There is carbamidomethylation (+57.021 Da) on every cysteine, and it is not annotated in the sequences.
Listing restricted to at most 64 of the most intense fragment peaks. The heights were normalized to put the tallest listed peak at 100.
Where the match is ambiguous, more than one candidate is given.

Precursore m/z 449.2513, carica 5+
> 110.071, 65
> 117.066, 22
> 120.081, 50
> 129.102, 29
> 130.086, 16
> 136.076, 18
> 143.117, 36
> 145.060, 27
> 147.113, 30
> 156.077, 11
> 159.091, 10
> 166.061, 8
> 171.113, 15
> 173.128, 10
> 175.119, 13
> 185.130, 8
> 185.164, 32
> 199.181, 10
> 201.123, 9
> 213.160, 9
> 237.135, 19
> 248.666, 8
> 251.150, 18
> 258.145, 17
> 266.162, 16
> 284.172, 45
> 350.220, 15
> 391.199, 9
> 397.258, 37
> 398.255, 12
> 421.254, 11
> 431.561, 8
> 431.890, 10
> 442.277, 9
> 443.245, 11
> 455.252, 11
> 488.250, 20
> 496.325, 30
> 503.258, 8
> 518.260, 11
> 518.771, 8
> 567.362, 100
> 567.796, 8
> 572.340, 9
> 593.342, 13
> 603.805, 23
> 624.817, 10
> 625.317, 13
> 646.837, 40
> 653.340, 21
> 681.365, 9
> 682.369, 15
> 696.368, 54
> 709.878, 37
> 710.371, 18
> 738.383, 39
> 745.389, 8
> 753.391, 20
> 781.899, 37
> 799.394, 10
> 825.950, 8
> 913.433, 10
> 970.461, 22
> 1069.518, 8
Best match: SGLVHVGDELREVNGIAVLHK
ID confidence: 0.99
Precursor error: -1.3 ppm
Bonds covered: 12 of 20
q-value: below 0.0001
Measured neutral mass: 2241.220 Da
Ions assigned:
> 110.071, 65 imm H
> 117.066, 22 a2
> 120.081, 50 unassigned
> 129.102, 29 y1-H2O
> 130.086, 16 y1-NH3
> 136.076, 18 unassigned
> 143.117, 36 internal-GL-CO
> 145.060, 27 b2
> 147.113, 30 y1
> 156.077, 11 unassigned
> 159.091, 10 unassigned
> 166.061, 8 unassigned
> 171.113, 15 internal-GL
> 173.128, 10 unassigned
> 175.119, 13 unassigned
> 185.130, 8 internal-IA
> 185.164, 32 internal-LV-CO
> 199.181, 10 unassigned
> 201.123, 9 unassigned
> 213.160, 9 internal-LV
> 237.135, 19 internal-VH
> 248.666, 8 y4++
> 251.150, 18 internal-LH
> 258.145, 17 b3
> 266.162, 16 y2-H2O
> 284.172, 45 y2
> 350.220, 15 internal-LVH
> 391.199, 9 unassigned
> 397.258, 37 y3
> 398.255, 12 unassigned
> 421.254, 11 internal-AVLH
> 431.561, 8 b12+++
> 431.890, 10 unassigned
> 442.277, 9 unassigned
> 443.245, 11 unassigned
> 455.252, 11 unassigned
> 488.250, 20 unassigned
> 496.325, 30 y4
> 503.258, 8 unassigned
> 518.260, 11 unassigned
> 518.771, 8 unassigned
> 567.362, 100 y5
> 567.796, 8 unassigned
> 572.340, 9 unassigned
> 593.342, 13 b6
> 603.805, 23 unassigned
> 624.817, 10 unassigned
> 625.317, 13 unassigned
> 646.837, 40 b12++
> 653.340, 21 unassigned
> 681.365, 9 unassigned
> 682.369, 15 unassigned
> 696.368, 54 b13++
> 709.878, 37 unassigned
> 710.371, 18 unassigned
> 738.383, 39 unassigned
> 745.389, 8 unassigned
> 753.391, 20 b14++
> 781.899, 37 b15++
> 799.394, 10 unassigned
> 825.950, 8 unassigned
> 913.433, 10 unassigned
> 970.461, 22 unassigned
> 1069.518, 8 unassigned

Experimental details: The study covers Homo sapiens and Mus musculus. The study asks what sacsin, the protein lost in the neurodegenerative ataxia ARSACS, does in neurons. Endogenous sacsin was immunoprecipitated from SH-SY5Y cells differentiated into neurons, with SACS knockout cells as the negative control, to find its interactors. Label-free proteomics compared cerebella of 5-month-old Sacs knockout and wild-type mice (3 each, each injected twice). Mouse cerebellum lysed in 8 M urea, in-solution trypsin digestion, label-free nLC-ESI-MS/MS on Orbitrap Exploris 480; sacsin immunoprecipitation eluates from differentiated SH-SY5Y cells analysed on Q Exactive HF. The sample: strain: C57BL/6; material: cerebellum; genotype: wild type; extract: whole tissue lysate (8 M urea); method: Orbitrap Exploris 480. The digestion used trypsin. Spectra were acquired by HCD fragmentation.